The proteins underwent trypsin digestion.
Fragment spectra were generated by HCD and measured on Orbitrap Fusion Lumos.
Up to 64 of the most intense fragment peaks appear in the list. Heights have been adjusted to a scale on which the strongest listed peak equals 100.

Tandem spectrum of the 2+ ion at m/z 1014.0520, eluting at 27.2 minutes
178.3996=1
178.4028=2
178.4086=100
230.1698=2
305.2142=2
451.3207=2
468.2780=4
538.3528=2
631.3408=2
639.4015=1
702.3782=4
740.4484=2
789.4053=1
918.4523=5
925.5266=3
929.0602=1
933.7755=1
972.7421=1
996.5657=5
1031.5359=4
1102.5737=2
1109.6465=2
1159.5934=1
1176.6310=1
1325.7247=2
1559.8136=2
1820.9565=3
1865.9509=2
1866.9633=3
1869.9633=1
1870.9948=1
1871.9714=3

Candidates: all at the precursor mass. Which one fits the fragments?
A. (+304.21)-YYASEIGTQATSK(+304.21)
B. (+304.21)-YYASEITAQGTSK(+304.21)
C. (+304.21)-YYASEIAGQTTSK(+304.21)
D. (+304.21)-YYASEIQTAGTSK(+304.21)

C, that is, (+304.21)-YYASEIAGQTTSK(+304.21).

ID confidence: very strong, 99%
Annotated peaks: 451.3207: y1, 538.3528: y2, 639.4015: y3, 740.4484: y4, 925.5266: y6, 996.5657: y7, 1109.6465: y8, 1325.7247: y10, 1559.8136: y12, 468.2780: b1, 631.3408: b2, 702.3782: b3, 789.4053: b4, 918.4523: b5, 1031.5359: b6, 1102.5737: b7, 1159.5934: b8, 305.2142: tag ion